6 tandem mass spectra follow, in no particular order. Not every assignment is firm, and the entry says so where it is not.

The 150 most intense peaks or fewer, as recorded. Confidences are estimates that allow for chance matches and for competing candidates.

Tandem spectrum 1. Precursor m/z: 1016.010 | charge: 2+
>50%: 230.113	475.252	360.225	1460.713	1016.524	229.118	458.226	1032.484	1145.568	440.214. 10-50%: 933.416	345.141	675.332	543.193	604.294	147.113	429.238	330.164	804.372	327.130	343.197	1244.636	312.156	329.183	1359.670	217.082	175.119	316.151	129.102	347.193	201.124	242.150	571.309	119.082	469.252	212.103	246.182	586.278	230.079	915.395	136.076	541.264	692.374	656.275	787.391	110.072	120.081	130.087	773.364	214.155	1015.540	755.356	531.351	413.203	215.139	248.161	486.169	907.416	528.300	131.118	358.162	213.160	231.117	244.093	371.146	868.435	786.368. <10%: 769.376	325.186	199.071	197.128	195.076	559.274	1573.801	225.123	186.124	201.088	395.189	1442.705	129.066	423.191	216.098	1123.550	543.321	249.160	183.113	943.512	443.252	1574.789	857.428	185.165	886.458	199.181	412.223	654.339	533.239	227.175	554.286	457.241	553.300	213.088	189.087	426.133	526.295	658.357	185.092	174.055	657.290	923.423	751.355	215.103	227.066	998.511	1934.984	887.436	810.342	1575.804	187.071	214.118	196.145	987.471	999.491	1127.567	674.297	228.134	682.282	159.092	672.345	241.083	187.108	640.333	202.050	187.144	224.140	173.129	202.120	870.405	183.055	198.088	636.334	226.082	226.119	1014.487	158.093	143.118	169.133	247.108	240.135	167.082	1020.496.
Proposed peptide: no confident match

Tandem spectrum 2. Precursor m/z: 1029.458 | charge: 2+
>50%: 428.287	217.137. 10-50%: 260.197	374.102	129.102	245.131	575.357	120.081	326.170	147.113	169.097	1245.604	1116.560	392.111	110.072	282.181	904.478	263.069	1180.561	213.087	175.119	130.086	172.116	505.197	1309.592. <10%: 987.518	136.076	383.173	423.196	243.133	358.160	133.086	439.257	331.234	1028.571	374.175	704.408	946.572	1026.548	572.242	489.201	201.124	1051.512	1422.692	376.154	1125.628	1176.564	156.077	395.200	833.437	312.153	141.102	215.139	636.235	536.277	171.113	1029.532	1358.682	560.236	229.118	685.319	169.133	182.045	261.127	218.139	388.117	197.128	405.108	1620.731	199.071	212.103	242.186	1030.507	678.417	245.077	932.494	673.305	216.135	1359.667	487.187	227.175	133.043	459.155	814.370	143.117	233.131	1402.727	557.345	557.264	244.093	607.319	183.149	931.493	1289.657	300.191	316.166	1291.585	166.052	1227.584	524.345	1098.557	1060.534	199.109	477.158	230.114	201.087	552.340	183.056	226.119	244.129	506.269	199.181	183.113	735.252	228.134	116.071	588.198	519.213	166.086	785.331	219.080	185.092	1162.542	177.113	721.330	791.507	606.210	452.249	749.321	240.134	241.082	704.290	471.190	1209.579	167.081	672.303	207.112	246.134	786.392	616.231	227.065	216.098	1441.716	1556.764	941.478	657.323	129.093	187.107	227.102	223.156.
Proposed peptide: MLEDM[Oxidation]LEEM[Oxidation]AEEFPALK
Certainty: 0.98
Peak identities: 120.081 (Imm-F); 129.102 (y1-H2O); 130.086 (y1-NH3); 141.102 (int(PA-CO)); 147.113 (y1); 169.097 (int(PA)); 201.087 (int(AE)); 215.139 (int(LE-CO)); 217.137 (a2); 218.139 (a2 13C); 219.080 (int(M[Oxidation]A)); 227.065 (int(ED-H2O)); 233.131 (int(M[Oxidation]L-CO)); 242.186 (y2-H2O); 243.133 (int(LE)); 245.077 (int(ED)); 245.131 (b2); 246.134 (b2 13C); 260.197 (y2); 261.127 (int(M[Oxidation]L)); 263.069 (int(DM[Oxidation])); 282.181 (int(PAL)); 316.166 (int(FPA)); 331.234 (y3); 358.160 (int(LED)); 374.102 (int(EDM[Oxidation]-H2O)); 374.175 (b3); 376.154 (int(DM[Oxidation]L)); 392.111 (int(EDM[Oxidation])); 428.287 (y4); 471.190 (b4-H2O); 489.201 (b4); 505.197 (int(LEDM[Oxidation])); 519.213 (int(M[Oxidation]LEE)); 572.242 (b5-CH4SO); 575.357 (y5); 636.235 (b5); 685.319 (b6-CH4SO); 721.330 (a6); 749.321 (b6); 814.370 (b7-CH4SO); 833.437 (y7); 904.478 (y8); 987.518 (y9-CH4SO); 1051.512 (y9); 1116.560 (y10-CH4SO); 1162.542 (y10-H2O); 1180.561 (y10); 1245.604 (y11-CH4SO); 1291.585 (y11-H2O); 1309.592 (y11); 1358.682 (y12-CH4SO); 1422.692 (y12)

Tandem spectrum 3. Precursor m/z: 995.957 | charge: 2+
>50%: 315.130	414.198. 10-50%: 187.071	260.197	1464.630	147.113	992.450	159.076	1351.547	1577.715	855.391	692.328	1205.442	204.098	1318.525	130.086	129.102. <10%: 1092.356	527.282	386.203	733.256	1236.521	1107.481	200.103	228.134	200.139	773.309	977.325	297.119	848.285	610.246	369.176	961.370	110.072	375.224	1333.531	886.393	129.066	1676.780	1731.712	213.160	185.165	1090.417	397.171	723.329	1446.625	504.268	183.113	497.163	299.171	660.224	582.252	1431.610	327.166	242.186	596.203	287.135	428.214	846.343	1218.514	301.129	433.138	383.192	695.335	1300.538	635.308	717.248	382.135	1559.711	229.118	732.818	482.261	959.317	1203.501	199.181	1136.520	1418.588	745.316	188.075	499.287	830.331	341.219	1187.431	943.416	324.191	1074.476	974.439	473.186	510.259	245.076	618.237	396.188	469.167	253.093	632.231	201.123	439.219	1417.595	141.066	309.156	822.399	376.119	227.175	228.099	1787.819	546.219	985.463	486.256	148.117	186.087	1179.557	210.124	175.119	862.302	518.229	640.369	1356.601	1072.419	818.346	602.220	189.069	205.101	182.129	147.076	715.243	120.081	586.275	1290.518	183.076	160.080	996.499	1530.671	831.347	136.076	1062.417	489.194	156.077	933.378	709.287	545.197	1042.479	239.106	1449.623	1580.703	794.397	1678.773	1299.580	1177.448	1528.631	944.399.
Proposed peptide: DAQVILDEDHYGMEDIK
Certainty: 0.99
Peak identities: 110.072 (Imm-H); 129.102 (y1-H2O); 130.086 (y1-NH3); 136.076 (Imm-Y); 147.113 (y1); 148.117 (y1 13C); 159.076 (a2); 160.080 (a2 13C); 185.165 (int(VI-CO)); 187.071 (b2); 188.075 (b2 13C); 189.069 (int(GM)); 199.181 (int(IL-CO)); 200.103 (int(AQ)); 200.139 (int(QV-CO)); 201.123 (int(LD-CO)); 213.160 (int(VI)); 227.175 (int(IL)); 228.134 (int(QV)); 229.118 (int(LD)); 242.186 (y2-H2O); 245.076 (int(DE)); 253.093 (int(DH)); 260.197 (y2); 287.135 (a3); 297.119 (b3-H2O); 299.171 (int(AQV)); 301.129 (int(HY)); 315.130 (b3); 341.219 (int(QVI)); 375.224 (y3); 376.119 (int(MED)); 382.135 (int(EDH)); 386.203 (a4); 396.188 (b4-H2O); 397.171 (b4-NH3); 414.198 (b4); 433.138 (int(GMED)); 473.186 (int(LDED)); 486.256 (y4-H2O); 489.194 (int(HYGM)); 497.163 (int(DEDH)); 499.287 (a5); 504.268 (y4); 510.259 (b5-NH3); 527.282 (b5); 545.197 (int(EDHY)); 610.246 (y10-NH3^2); 635.308 (y5); 640.369 (b6); 692.328 (y6); 732.818 (y12^2); 855.391 (y7); 974.439 (y8-H2O); 992.450 (y8); 1107.481 (y9); 1136.520 (b10); 1218.514 (y10-H2O); 1236.521 (y10); 1299.580 (b11); 1333.531 (y11-H2O); 1351.547 (y11); 1356.601 (b12); 1446.625 (y12-H2O); 1464.630 (y12); 1559.711 (y13-H2O); 1577.715 (y13); 1676.780 (y14); 1731.712 (b15); 1787.819 (y15-NH3)

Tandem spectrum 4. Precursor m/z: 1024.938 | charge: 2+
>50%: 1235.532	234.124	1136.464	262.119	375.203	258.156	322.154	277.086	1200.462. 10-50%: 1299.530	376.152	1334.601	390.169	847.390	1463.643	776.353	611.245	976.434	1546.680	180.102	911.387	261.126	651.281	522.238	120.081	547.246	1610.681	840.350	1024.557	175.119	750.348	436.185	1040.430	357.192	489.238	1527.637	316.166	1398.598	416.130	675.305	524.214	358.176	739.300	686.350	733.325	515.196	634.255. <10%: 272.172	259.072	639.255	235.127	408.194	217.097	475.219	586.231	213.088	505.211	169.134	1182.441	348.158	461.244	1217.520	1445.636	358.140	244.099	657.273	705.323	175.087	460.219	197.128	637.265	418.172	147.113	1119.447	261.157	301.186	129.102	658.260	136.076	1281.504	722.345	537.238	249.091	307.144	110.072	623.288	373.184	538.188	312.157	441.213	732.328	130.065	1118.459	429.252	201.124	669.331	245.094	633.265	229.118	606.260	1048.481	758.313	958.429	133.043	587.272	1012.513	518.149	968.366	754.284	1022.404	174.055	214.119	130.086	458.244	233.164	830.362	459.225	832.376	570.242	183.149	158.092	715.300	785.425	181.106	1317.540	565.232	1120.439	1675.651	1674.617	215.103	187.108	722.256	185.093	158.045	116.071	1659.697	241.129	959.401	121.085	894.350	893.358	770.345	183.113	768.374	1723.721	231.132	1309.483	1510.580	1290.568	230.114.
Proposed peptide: NFIM[Oxidation]EVVC[Carbamidomethyl]EATQSSDM[Oxidation]R
Certainty: 0.99
Peak identities: 120.081 (Imm-F); 121.085 (Imm-F 13C); 133.043 (Imm-C(cam)); 158.092 (y1-NH3); 175.119 (y1); 201.124 (int(EV-CO)); 229.118 (int(EV)); 230.114 (int(TQ)); 233.164 (int(FI-CO)); 234.124 (a2); 235.127 (a2 13C); 245.094 (b2-NH3); 249.091 (int(M[Oxidation]E-CO)); 258.156 (y2-CH4SO); 259.072 (int(M[Oxidation]E-H2O)); 261.126 (int(IM[Oxidation])); 261.157 (int(FI)); 262.119 (b2); 277.086 (int(M[Oxidation]E)); 322.154 (y2); 357.192 (b3-H2O); 358.140 (int(M[Oxidation]EV-H2O)); 358.176 (b3-NH3); 373.184 (y3-CH4SO); 375.203 (b3); 376.152 (int(M[Oxidation]EV)); 390.169 (int(IM[Oxidation]E)); 408.194 (int(FIM[Oxidation])); 475.219 (int(M[Oxidation]EVV)); 489.238 (int(IM[Oxidation]EV)); 505.211 (b4-NH3); 522.238 (b4); 524.214 (y4); 537.238 (int(FIM[Oxidation]E)); 547.246 (y5-CH4SO); 611.245 (y5); 623.288 (a5); 633.265 (b5-H2O); 634.255 (b5-NH3); 651.281 (b5); 675.305 (y6-CH4SO); 686.350 (b6-CH4SO); 733.325 (b6-NH3); 739.300 (y6); 750.348 (b6); 776.353 (y7-CH4SO); 840.350 (y7); 847.390 (y8-CH4SO); 911.387 (y8); 959.401 (y16-NH3^2); 976.434 (y9-CH4SO); 1040.430 (y9); 1136.464 (y10-CH4SO); 1182.441 (y10-H2O); 1200.462 (y10); 1235.532 (y11-CH4SO); 1299.530 (y11); 1334.601 (y12-CH4SO); 1398.598 (y12); 1463.643 (y13-CH4SO); 1527.637 (y13); 1610.681 (y14-CH4SO)

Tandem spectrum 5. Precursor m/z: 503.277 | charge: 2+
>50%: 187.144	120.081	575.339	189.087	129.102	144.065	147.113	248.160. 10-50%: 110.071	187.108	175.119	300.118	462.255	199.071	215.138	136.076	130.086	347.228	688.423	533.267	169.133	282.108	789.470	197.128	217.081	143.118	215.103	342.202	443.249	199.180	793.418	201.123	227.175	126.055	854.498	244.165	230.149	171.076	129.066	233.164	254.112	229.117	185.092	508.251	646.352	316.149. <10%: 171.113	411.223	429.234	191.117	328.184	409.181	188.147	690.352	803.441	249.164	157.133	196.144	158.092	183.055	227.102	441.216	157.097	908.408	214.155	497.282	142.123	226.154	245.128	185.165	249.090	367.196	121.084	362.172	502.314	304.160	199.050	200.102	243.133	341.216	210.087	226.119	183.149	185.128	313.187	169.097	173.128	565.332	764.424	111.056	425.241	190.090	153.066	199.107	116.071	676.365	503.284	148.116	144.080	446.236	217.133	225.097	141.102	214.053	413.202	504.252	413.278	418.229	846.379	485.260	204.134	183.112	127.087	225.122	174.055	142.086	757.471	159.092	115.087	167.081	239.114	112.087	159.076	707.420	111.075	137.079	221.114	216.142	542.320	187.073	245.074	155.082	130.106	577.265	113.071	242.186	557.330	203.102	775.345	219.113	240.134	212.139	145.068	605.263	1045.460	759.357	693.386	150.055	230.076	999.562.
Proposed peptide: DTTIIDVTK
Certainty: 0.99
Protein match: Muscle-specific protein 300 kDa isoform X1 (LOC118265080, A0A9R0F4L3) | Protein positions: 12634-12642
Peak identities: 129.102 (y1-H2O); 130.086 (y1-NH3); 130.106 (y1-H2O 13C); 147.113 (y1); 148.116 (y1 13C); 189.087 (a2); 190.090 (a2 13C); 199.071 (b2-H2O); 217.081 (b2); 230.149 (y2-H2O); 248.160 (y2); 249.164 (y2 13C); 300.118 (b3-H2O); 316.149 (int(DVT)); 328.184 (int(IDV)); 342.202 (int(IID)); 347.228 (y3); 413.202 (b4-H2O); 429.234 (int(IDVT)); 443.249 (int(TIID)); 462.255 (y4); 557.330 (y5-H2O); 575.339 (y5); 688.423 (y6); 789.470 (y7)

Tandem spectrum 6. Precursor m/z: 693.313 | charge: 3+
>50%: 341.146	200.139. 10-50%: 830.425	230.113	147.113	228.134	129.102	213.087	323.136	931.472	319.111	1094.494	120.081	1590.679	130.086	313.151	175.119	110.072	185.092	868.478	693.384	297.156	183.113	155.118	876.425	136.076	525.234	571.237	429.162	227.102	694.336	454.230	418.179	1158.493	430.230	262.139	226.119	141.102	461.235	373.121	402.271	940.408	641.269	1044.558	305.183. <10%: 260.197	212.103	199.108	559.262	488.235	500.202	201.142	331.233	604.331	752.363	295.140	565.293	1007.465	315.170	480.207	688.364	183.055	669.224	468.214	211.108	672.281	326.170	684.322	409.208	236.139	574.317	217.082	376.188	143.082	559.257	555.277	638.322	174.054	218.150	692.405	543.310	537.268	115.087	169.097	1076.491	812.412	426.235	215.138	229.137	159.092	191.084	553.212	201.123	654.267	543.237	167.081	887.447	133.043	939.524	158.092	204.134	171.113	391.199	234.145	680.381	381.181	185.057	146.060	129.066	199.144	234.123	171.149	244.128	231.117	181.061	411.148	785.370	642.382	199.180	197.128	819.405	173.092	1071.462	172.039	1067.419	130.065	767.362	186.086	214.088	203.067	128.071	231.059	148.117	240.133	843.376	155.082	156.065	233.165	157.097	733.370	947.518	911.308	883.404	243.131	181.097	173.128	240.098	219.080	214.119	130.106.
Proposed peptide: TPNGNSTSKDEPSGDTNGTAK
Certainty: 0.85
Protein match: Ubiquitin carboxyl-terminal hydrolase (LOC118271677, A0A9R0DMT8) | Protein positions: 425-445
Peak identities: 129.102 (y1-H2O); 130.086 (y1-NH3); 130.106 (y1-H2O 13C); 147.113 (y1); 148.117 (y1 13C); 171.113 (a2); 181.097 (b2-H2O); 199.108 (b2); 200.139 (y2-H2O); 201.123 (y2-NH3); 201.142 (y2-H2O 13C); 218.150 (y2); 295.140 (b3-H2O); 313.151 (b3); 571.237 (b6); 672.281 (b7); 883.404 (y18^2); 940.408 (y19^2); 1076.491 (y11)

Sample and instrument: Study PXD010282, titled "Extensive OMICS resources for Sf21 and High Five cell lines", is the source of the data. Species in the dataset: Spodoptera frugiperda and Trichoplusia ni. Proteins were cut into peptides with trypsin. Peaks come from MaxQuant's processed lists, in which most multiply charged fragments are given as 1+.